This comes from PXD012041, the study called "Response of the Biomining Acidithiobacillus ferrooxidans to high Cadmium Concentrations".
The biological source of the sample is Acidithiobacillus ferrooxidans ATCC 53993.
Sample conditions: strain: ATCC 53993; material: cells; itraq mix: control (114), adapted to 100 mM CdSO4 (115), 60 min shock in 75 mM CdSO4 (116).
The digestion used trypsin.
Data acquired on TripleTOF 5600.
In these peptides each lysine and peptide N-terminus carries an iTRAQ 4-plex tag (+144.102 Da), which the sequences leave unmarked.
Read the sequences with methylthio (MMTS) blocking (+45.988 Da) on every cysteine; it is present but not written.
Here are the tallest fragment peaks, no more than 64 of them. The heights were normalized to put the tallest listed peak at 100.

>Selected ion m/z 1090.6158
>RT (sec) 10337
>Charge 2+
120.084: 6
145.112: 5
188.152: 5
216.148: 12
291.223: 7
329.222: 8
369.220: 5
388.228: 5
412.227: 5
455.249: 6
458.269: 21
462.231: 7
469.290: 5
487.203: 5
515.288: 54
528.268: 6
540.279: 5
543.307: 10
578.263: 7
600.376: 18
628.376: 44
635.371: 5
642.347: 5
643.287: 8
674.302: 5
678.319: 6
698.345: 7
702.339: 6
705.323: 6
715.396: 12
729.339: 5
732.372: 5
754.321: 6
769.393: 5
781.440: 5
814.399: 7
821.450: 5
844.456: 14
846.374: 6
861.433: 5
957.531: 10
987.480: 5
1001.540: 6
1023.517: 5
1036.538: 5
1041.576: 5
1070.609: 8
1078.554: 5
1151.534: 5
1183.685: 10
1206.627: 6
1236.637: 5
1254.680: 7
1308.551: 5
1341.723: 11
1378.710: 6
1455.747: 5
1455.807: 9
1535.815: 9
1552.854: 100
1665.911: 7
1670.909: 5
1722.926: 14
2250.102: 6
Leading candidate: ALEGLPNSALLIEGAAILDR 99%
Modified residues: only the fixed ones
Chemical formula: C94[13C]3H166N25[15N]O30
Theoretical neutral mass: 2179.2334 Da
Precursor error: -7.5 ppm
Matched intensity: 58%
Bond coverage: 11 of 19
Protein's organism: Acidithiobacillus ferrooxidans
Precursor neutral mass: 2179.217 Da
Residues whose order the peaks leave open: N7-A9, G14-R20
Peak identities:
m/z 1552.854: y15
m/z 515.288: b4
m/z 628.376: b5
m/z 458.269: b3
m/z 600.376: a5
m/z 1722.926: y17
m/z 844.456: y8
m/z 216.148: b1
m/z 715.396: y7
m/z 957.531: y9
m/z 1183.685: y11
m/z 1535.815: y15-NH3
m/z 1455.807: y14
m/z 329.222: b2
m/z 1070.609: y10
m/z 1665.911: y16
m/z 188.152: a1
m/z 821.450: b7-H2O